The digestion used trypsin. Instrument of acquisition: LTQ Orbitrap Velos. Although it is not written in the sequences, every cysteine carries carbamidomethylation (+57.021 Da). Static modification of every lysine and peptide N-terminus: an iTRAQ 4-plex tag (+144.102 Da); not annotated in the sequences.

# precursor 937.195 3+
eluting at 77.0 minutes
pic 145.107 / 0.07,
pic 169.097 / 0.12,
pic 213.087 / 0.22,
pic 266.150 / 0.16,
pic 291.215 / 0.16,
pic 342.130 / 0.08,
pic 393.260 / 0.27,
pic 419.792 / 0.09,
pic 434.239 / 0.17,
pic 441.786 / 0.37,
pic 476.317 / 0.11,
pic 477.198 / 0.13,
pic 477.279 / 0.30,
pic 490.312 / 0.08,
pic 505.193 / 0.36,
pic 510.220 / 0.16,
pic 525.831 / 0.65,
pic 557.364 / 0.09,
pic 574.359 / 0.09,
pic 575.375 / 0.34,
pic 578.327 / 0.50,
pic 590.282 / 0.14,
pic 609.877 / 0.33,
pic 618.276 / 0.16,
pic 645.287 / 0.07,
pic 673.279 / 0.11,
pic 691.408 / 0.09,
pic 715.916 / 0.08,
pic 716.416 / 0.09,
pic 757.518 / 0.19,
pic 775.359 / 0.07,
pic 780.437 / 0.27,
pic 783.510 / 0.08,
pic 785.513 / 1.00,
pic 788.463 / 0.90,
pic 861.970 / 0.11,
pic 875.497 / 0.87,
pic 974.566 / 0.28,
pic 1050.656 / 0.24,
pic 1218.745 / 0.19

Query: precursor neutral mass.
Take the m/z, subtract 1.00728, multiply what remains by 3, and you get 2808.563 Da.

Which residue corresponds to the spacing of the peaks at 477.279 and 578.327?
gap=101.048; residue=threonine (T); residue mass=101.048

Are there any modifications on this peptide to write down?
No modifications to list.

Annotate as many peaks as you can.
291.215 y1 +K, 477.279 y3 +GE, 578.327 y4 +T, 691.408 y5 +I, 788.463 y6 +P, 875.497 y7 +S, 974.566 y8 +V, 575.375 b3 +ASK, 785.513 b5 +PL, 393.260 b5++, 441.786 b6++ +P, 490.312 b7++ +P, 1050.656 b8 +A, 525.831 b8++, 574.359 b9++ +P, 1218.745 b10 +A, 609.877 b10++, 715.916 b12++ +PD, 780.437 b13++ +E, 861.970 b14++ +Y, 557.364 b3-H2O, 757.518 a5, 169.097 int. PA, 213.087 int. PD, 266.150 int. PPA, 342.130 int. PDE, 434.239 int. PPAPA, 505.193 int. PDEY, 510.220 int. PAPDE, 618.276 int. PDEYL, 673.279 int. PAPDEY, 145.107 intact tag, 716.416 b12++ M+1

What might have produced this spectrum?
ASKPLPPAPAPDEYLVSPITGEK (0.99)

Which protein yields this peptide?
Splicing factor 3A subunit 1 (SF3A1, Q15459), residues 397 to 419.

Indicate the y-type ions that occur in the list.
y1, y3, y4, y5, y6, y7 and y8.

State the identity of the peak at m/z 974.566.
The peak at m/z 974.566 is the ion y8, which here means the last 8 residues (VSPITGEK), charge 1+.